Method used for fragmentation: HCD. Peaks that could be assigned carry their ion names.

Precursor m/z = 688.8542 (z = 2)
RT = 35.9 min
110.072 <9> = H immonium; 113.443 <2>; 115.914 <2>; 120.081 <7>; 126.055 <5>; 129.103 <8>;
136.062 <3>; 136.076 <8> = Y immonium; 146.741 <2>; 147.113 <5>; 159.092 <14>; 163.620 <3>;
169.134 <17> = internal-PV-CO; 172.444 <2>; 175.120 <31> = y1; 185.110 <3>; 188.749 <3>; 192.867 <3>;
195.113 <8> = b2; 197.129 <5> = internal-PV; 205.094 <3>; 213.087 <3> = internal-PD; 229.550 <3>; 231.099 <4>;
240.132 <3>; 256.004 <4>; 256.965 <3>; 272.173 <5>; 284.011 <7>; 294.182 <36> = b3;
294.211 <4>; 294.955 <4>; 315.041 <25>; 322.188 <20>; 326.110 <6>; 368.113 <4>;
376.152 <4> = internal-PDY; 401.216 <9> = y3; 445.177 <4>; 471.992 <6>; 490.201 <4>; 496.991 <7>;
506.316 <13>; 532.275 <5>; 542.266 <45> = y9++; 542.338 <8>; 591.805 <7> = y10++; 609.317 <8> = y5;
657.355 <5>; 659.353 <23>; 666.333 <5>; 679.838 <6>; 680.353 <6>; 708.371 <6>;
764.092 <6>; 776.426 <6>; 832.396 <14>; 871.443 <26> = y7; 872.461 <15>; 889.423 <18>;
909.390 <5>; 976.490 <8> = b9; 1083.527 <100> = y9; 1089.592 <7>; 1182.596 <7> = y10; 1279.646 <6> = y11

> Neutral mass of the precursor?
1375.694 Da. Working: subtract the proton mass 1.00728 from the m/z, then multiply by 2.

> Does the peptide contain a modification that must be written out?
No modification to report.

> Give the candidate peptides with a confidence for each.
PPVPDYVAHPER
How sure: near certain

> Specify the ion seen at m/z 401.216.
m/z 401.216, ion y3, the last 3 residues (PER), charge 1+.